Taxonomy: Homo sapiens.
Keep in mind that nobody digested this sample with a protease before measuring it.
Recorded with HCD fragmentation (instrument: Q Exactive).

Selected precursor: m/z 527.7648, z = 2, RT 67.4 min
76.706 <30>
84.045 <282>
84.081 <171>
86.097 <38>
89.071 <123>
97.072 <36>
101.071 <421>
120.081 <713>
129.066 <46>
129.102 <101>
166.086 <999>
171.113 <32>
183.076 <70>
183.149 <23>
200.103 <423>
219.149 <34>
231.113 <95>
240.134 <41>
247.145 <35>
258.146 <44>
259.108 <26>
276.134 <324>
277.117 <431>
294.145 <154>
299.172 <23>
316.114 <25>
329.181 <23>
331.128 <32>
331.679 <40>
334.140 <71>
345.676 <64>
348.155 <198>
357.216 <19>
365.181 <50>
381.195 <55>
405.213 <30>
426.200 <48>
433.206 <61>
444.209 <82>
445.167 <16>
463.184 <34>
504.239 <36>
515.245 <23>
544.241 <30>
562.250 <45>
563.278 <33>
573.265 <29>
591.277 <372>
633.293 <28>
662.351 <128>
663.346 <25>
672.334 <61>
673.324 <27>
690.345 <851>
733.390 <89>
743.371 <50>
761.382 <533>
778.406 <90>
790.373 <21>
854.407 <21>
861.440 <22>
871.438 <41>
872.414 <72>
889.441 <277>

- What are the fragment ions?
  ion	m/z
y1 +F	166.086
y2 +Q	294.145
y3 +A	365.181
b2 +KE	258.146
b4 +GE	444.209
b5 +F	591.277
b6 +V	690.345
b6++	345.676
b7 +A	761.382
b7++	381.195
b8 +Q	889.441
y2-H2O	276.134
y2-NH3	277.117
y3-NH3	348.155
b2-H2O	240.134
b4-H2O	426.200
b5-H2O	573.265
b6-H2O	672.334
b6-NH3	673.324
b7-H2O	743.371
b8-H2O	871.438
b8-NH3	872.414
a6	662.351
a7	733.390
a8	861.440
internal VA	171.113
internal AQ	200.103
internal FV-CO	219.149
internal FV	247.145
internal VAQ	299.172
internal EGE	316.114
internal GEF	334.140
internal GEFV	433.206
internal EGEF	463.184
E-H2O immonium	84.045
K-NH3 immonium	84.081
Q immonium	101.071
F immonium	120.081

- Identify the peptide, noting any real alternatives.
  KEGEFVAQF (confidence 99%)